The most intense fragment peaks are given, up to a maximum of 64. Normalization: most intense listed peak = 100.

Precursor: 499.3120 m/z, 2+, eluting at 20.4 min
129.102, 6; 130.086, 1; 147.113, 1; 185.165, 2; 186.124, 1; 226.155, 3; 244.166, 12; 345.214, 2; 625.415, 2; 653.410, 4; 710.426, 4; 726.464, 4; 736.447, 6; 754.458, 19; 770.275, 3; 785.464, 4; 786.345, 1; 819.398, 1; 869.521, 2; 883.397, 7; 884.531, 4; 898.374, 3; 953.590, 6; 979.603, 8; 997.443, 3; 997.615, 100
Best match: IVNRGITPK
Certainty: very high
Modifications: none | Monoisotopic mass: 996.6080 Da | Share of listed intensity explained: 80% | Cleavages seen: 5 of 8 | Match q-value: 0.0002 | Species: Homo sapiens | Order not shown by the fragments: N3-I6
Peak assignments: 147.113 is y1, 244.166 is y2, 345.214 is y3, 785.464 is y7, 884.531 is y8, 653.410 is b6, 754.458 is b7, 129.102 is y1-H2O, 130.086 is y1-NH3, 226.155 is y2-H2O, 736.447 is b7-H2O, 185.165 is a2, 625.415 is a6, 726.464 is a7, 997.615 is parent

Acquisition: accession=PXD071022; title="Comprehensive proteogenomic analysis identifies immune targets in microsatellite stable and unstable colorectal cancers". Organism(s): Homo sapiens. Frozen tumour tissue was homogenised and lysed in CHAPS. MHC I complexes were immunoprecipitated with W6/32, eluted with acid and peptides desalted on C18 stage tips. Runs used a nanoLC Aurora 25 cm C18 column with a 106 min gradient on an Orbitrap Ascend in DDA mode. Recorded for this sample: material: primary tumor tissue (colon); clinical group: colorectal adenocarcinoma; extract: HLA class I peptides (W6/32 immunoprecipitation). No protease step here; the peptides were measured undigested. Source instrument: Orbitrap Ascend.